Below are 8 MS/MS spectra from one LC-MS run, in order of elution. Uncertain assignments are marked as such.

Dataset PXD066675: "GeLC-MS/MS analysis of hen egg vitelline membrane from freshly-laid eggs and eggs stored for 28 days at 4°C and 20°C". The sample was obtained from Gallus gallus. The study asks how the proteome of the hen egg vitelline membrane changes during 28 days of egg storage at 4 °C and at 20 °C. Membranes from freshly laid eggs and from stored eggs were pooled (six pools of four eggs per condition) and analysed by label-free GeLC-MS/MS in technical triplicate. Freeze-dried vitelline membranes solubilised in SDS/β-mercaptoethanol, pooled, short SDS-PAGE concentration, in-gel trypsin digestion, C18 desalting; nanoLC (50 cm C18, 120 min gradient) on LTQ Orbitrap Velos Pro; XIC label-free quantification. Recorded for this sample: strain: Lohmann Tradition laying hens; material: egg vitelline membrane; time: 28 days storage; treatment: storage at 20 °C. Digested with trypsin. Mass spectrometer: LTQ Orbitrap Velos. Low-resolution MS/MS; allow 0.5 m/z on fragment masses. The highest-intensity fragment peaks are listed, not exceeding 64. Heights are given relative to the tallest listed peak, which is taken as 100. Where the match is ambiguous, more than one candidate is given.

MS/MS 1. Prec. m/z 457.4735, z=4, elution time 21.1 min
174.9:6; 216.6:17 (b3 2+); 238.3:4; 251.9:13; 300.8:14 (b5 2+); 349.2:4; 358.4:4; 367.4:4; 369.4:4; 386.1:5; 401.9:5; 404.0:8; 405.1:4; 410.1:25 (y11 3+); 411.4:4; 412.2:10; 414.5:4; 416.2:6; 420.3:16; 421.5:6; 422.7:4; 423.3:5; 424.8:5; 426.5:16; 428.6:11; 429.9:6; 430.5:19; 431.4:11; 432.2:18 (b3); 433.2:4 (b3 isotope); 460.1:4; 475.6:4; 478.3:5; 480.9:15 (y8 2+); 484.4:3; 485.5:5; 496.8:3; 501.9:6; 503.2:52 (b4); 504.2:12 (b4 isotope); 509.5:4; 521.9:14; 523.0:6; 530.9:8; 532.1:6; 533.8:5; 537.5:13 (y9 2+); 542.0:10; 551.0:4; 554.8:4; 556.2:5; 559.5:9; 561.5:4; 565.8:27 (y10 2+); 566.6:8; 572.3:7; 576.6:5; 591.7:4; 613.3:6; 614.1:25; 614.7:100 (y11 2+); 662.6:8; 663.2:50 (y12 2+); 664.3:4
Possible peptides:
* RQM[+15.9949]APPGLVQSSC[+57.0215]HSR - 0.98

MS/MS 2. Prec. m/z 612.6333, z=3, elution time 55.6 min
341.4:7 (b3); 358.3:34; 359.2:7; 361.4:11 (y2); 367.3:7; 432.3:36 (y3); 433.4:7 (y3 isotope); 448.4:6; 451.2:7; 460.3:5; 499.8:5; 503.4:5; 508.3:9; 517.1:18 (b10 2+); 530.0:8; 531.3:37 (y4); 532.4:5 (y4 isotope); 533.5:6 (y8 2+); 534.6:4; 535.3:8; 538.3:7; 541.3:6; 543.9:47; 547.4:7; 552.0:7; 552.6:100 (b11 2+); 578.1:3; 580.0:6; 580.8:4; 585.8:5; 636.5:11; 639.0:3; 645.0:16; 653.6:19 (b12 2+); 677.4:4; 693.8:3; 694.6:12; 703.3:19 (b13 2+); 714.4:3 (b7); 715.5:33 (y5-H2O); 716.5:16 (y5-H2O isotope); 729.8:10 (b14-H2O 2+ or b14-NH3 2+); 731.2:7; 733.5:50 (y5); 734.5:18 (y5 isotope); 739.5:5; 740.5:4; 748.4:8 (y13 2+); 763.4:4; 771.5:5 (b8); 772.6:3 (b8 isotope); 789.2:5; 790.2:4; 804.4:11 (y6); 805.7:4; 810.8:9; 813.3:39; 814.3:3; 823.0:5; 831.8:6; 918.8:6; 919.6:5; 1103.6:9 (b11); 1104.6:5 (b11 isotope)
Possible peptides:
* KIVSDGNGM[+15.9949]NAW[+15.9949]VAWR - 0.70

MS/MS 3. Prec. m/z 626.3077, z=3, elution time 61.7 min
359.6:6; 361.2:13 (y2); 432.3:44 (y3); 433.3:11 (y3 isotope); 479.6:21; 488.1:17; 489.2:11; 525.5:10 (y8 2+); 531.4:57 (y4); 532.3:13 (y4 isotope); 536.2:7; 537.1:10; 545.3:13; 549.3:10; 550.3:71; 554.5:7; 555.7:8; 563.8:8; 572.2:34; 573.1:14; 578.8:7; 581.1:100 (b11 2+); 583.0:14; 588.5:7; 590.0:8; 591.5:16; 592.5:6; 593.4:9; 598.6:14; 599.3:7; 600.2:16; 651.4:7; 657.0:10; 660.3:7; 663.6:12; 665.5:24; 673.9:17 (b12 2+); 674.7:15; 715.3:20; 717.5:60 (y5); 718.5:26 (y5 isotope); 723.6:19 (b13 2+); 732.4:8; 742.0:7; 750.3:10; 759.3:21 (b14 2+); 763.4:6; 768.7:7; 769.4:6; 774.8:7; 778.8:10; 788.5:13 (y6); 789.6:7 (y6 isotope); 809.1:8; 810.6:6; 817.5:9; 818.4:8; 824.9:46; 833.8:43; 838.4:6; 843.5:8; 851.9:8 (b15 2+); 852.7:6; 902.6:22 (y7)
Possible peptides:
* KIVSD[+57.0215]GNGM[+15.9949]NAWVAWR - 0.40
* [+57.0215]-KIVSDGNGM[+15.9949]NAWVAWR - 0.15
* K[+57.0215]IVSDGNGM[+15.9949]NAWVAWR - 0.10

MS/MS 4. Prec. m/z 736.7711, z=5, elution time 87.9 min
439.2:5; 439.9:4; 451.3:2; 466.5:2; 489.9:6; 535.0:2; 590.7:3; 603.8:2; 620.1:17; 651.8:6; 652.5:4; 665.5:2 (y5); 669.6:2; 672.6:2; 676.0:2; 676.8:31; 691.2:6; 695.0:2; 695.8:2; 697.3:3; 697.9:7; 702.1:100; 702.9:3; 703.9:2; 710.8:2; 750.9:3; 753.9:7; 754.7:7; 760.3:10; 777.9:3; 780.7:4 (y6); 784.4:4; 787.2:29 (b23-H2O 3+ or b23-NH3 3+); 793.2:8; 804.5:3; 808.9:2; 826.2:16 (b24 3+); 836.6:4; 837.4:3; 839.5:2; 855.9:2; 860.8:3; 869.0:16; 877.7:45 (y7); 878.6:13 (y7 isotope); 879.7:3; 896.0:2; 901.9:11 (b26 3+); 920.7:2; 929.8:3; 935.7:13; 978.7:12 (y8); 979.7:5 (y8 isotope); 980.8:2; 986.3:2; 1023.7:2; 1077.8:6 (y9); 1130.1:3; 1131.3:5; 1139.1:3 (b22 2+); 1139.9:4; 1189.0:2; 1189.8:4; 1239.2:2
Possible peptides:
* HSSLNAAHNTVTFAAGLHEC[+71.0371]GSVVQVTPDTLIYR - 0.30

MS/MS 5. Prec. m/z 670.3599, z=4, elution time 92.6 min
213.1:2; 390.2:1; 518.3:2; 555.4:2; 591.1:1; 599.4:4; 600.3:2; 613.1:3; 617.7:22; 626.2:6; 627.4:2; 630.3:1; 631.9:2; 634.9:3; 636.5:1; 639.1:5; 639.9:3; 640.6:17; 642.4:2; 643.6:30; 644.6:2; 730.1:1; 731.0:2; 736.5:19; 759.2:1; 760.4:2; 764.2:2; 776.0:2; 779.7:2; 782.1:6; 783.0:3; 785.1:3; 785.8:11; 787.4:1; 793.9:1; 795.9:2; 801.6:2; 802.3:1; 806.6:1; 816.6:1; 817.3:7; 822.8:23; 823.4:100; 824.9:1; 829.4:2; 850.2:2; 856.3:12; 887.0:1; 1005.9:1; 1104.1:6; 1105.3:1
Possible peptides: unidentified

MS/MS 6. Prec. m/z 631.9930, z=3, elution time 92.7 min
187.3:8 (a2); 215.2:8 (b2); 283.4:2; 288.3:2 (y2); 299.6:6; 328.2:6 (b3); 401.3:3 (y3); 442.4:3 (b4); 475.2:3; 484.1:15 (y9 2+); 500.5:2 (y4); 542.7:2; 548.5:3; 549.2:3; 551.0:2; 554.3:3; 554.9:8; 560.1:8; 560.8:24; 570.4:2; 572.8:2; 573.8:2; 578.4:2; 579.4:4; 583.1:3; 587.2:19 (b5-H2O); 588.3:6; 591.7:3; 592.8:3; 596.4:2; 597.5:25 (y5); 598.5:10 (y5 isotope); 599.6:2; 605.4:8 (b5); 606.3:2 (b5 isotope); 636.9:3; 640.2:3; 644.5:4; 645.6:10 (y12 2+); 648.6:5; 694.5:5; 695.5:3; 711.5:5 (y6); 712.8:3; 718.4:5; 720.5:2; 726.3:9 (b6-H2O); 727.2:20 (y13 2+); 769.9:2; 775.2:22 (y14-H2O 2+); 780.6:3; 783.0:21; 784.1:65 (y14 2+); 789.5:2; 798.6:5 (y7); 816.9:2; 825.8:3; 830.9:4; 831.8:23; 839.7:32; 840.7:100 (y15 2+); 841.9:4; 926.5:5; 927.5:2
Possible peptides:
* TLINYDPSPASNPVIIR + an aluminium ion in place of three protons (+23.958 Da) (site open) - 0.90

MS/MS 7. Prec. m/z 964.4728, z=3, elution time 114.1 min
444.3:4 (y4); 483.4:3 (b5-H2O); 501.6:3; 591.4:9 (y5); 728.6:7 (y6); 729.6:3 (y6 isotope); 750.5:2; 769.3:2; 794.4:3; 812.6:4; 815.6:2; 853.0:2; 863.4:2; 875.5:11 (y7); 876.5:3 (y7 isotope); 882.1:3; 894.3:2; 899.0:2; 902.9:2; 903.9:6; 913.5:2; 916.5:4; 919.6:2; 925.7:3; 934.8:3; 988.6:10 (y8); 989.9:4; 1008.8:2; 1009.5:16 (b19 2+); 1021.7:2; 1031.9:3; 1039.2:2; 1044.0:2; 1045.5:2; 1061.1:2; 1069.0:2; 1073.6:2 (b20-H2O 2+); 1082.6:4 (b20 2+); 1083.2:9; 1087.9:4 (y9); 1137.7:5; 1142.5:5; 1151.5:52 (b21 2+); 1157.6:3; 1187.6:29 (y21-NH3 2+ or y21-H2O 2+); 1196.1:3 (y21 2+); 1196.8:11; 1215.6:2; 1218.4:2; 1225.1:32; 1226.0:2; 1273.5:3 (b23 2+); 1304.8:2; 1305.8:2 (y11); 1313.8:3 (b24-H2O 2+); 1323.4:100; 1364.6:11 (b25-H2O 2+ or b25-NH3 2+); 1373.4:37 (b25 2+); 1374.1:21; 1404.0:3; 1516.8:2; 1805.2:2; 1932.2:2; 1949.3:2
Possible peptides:
* LASTQPGC[+57.0215]QPTQTTDAFVLFHFPVTQ - 0.90

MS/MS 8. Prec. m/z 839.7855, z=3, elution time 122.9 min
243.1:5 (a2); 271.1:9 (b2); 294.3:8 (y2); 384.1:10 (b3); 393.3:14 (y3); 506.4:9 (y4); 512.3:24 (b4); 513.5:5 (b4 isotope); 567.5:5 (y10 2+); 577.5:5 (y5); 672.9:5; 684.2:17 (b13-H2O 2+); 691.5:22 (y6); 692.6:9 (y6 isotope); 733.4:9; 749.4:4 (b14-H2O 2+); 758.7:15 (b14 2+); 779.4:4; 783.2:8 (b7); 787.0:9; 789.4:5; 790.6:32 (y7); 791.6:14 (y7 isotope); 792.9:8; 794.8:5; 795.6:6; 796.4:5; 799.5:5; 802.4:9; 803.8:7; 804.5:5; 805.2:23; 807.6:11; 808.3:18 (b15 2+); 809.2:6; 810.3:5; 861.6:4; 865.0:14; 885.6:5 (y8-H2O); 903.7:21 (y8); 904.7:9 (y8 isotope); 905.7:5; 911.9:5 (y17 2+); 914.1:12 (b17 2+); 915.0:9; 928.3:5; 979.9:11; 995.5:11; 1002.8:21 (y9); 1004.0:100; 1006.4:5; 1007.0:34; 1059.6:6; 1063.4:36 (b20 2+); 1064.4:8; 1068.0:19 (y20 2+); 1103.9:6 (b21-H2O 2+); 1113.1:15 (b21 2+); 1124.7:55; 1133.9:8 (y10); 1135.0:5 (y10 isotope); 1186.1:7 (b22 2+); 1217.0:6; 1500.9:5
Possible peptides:
* [+57.0215]-NVLQPSSVDSQTAMVLVNAIVFK - 0.70